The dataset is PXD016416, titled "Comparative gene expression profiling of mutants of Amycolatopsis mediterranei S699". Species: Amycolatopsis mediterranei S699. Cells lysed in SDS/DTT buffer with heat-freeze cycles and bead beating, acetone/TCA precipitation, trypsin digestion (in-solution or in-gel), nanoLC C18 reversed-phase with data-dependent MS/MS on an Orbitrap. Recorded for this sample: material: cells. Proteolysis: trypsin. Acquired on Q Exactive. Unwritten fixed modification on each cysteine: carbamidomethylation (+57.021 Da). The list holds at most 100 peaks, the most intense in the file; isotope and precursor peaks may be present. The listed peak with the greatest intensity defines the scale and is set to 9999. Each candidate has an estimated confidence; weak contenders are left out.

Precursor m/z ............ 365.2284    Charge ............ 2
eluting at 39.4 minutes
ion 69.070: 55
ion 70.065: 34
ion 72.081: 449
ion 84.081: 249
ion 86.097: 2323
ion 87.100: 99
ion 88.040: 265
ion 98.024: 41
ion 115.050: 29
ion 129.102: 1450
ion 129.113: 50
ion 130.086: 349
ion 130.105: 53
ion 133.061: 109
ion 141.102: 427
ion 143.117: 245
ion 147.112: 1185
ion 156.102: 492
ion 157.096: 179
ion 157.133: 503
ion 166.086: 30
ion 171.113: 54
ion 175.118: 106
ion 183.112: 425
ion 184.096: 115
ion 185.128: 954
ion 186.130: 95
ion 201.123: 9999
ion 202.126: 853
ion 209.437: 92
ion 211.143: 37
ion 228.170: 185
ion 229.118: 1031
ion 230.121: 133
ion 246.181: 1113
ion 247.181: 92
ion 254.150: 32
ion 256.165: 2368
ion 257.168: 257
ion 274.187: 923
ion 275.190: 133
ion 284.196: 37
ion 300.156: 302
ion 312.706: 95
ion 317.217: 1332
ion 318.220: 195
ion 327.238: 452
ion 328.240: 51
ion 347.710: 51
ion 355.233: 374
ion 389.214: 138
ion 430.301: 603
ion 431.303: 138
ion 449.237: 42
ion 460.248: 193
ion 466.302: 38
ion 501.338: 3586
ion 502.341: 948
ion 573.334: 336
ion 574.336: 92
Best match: DIAIAVK, secure, 98%
Modifications: none | Elemental formula: C33H60N8O10 | Theoretical neutral mass: 728.4432 Da | Error: -1.4 ppm | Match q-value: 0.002 | Protein's organism: Amycolatopsis mediterranei
Fragment ions:
  201.123 a2
  501.338 y5
  256.165 internal-AIA
  86.097 imm. L/I
  129.102 y1-H2O
  317.217 y3
  147.112 y1
  246.181 y2
  229.118 b2
  185.128 internal-IA
  502.341 y5 isotope
  202.126 a2 isotope
  430.301 y4
  157.133 internal-IA-CO
  72.081 imm. V
  355.233 internal-AIAV
  130.086 y1-NH3
  300.156 b3
  88.040 a1
  257.168 internal-AIA isotope
  84.081 imm. K-NH3
  143.117 internal-AV-CO
  318.220 y3 isotope
  228.170 y2-H2O
  431.303 y4 isotope
  230.121 b2 isotope
  87.100 imm. L/I isotope
  186.130 internal-IA isotope
  247.181 y2 isotope
  171.113 internal-AV
  130.105 y1-H2O isotope
  284.196 internal-IAV